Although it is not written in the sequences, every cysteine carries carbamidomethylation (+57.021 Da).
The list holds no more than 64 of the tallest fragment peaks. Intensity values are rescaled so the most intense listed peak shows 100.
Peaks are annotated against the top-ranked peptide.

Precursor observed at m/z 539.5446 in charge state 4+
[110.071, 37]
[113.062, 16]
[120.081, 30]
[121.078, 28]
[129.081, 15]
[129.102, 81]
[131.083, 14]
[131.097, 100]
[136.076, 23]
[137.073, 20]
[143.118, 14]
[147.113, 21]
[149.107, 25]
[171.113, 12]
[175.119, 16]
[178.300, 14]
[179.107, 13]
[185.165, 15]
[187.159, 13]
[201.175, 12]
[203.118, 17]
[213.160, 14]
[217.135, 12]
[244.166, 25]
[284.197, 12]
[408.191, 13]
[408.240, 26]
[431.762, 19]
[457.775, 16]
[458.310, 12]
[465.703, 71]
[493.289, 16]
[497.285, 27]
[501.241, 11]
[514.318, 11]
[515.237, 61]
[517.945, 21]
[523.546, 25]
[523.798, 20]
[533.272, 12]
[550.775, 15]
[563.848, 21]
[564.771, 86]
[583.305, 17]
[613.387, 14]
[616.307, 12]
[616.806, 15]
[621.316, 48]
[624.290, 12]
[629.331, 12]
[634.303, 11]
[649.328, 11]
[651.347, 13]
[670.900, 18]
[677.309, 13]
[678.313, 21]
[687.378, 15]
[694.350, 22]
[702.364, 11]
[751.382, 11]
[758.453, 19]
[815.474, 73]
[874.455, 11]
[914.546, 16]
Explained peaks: {"147.113": "y1", "244.166": "y2", "758.453": "y7", "815.474": "y8", "408.240": "y8²⁺", "914.546": "y9", "457.775": "y9²⁺", "514.318": "y10²⁺", "563.848": "y11²⁺", "613.387": "y12²⁺", "670.900": "y13²⁺", "493.289": "y14³⁺", "678.313": "b6", "408.191": "b7²⁺", "465.703": "b8²⁺", "515.237": "b9²⁺", "564.771": "b10²⁺", "621.316": "b11²⁺", "129.102": "y1-H2O", "751.382": "b7-CH4SO", "523.546": "prec-CH4SO⁴⁺", "185.165": "int(VL-CO)", "213.160": "int(VL)", "110.071": "imm H", "523.798": "prec-CH4SO⁴⁺ iso1"}
Best hit: M[+15.9949]DKSTVHDVVLVGGSTRIPK
Certainty: 0.99
Cleavages seen: 10 of 19; From protein: Heat shock 70 kDa protein 1 (HSP70-1, P22953); Protein positions: 332-351; Stretches of unproven order: M1-V6, G14-I18

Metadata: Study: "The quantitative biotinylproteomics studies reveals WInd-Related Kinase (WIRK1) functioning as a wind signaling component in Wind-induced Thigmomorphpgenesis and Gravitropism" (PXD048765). Biological source: Arabidopsis thaliana. Experimental condition: material: aerial parts; treatment: wind 4 m/s for 5 min; genotype: MKK2-TurboID transgenic. Tandem mass spectra were obtained on Orbitrap Fusion Lumos.